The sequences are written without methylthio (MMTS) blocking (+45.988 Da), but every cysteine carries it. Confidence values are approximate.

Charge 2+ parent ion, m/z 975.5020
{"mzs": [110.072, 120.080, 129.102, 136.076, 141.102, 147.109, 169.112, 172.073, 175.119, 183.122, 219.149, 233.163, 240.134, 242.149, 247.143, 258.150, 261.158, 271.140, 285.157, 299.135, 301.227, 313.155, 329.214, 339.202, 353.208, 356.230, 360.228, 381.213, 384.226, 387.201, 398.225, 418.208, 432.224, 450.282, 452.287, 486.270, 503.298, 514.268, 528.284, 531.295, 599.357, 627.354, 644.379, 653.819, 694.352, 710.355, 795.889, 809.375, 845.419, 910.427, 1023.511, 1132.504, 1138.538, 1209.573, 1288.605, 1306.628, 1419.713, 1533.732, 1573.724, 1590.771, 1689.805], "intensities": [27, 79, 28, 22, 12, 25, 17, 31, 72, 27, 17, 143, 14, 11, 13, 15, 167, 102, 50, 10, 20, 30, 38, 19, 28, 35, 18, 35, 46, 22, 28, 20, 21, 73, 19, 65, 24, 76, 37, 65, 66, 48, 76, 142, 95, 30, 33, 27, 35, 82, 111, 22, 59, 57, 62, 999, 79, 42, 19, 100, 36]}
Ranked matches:
1) LFVGNLPADITDEDFKR: confident
Modified residues: none | Chemical formula: C88H136N22O28 | Calculated monoisotopic mass: 1948.9894 Da | Bonds covered: 12 of 16 | Source protein: Splicing factor proline and glutamine rich (SFPQ, A0A1D5P8I3) | Organism: Gallus gallus | Stretches of unproven order: L1-F2, G4-N5, E13-D14, F15-K16
Peak annotations: 1306.628 y11, 261.158 b2, 233.163 a2, 653.819 y11++, 1023.511 y8, 271.140 internal VGN, 1590.771 y14, 694.352 y5, 910.427 y7, 1419.713 y12, 120.080 imm(F), 644.379 b6, 514.268 b5-NH3, 450.282 y3, 175.119 y1, 531.295 b5, 1288.605 y11-H2O, 1138.538 y9, 1209.573 y10, 285.157 internal GNL, 627.354 b6-NH3, 384.226 internal VGNL, 845.419 y15++, 795.889 y14++, 172.073 internal GN, 710.355 y12++, 809.375 y6, 503.298 a5, 418.208 internal FVGN, 360.228 b3, 219.149 internal FV-CO, 247.143 internal FV

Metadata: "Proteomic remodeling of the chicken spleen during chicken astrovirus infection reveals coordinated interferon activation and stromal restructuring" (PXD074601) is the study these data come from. In terms of species, the sample is from Gallus gallus. Recorded for this sample: strain: specific-pathogen-free White Leghorn; material: spleen; time: 4 days post-infection. The protease here was trypsin. Measured on Q Exactive.